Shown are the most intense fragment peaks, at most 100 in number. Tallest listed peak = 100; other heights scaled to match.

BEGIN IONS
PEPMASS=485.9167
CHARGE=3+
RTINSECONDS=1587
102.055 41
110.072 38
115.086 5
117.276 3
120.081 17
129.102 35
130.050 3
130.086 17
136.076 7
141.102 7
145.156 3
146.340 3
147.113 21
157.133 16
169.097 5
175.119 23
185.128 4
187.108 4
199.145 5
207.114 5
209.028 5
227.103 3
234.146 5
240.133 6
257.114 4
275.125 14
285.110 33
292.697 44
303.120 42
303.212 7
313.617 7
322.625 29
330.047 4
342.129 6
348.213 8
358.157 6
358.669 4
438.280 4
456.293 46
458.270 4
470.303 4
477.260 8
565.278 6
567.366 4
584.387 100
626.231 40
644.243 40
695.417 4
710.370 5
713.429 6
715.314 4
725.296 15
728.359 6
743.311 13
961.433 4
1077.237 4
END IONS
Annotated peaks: 102.055 [imm(E)], 110.072 [imm(H)], 129.102 [y1-H2O], 130.086 [y1-NH3], 141.102 [internal PA-CO], 147.113 [y1], 157.133 [internal AL-CO], 169.097 [internal PA], 185.128 [internal AL], 227.103 [internal PE], 275.125 [a2], 285.110 [b2-H2O], 292.697 [y5^2+], 303.120 [b2], 303.212 [y2], 313.617 [b5-H2O^2+], 322.625 [b5^2+], 342.129 [internal PED], 348.213 [y6-H2O^2+], 438.280 [internal PALR], 470.303 [y4-NH3], 567.366 [y5-NH3], 584.387 [y5], 626.231 [b5-H2O], 644.243 [b5], 695.417 [y6-H2O], 713.429 [y6], 715.314 [a6], 725.296 [b6-H2O], 743.311 [b6]
Sequences that fit:
* [Formyl]-HHPEDVEPALRK [0.90]
Modifications: formylation on the N-terminus
Chemical formula: C63H98N20O20
Theoretical neutral mass: 1454.7266 Da
Precursor mass error: +1.1 ppm
Explained intensity: 76%
Bond coverage: 6 of 11
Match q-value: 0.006
Taxon: Homo sapiens
Precursor neutral mass: 1454.728 Da

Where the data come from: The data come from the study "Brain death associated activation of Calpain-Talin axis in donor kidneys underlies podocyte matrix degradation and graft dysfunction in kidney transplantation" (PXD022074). The sample material stems from Homo sapiens. Sample conditions: run type: fraction series; material: kidney cortex biopsy, pooled; fraction: gel slice 16. Proteins were digested with trypsin. Note that the instrument was Q Exactive HF.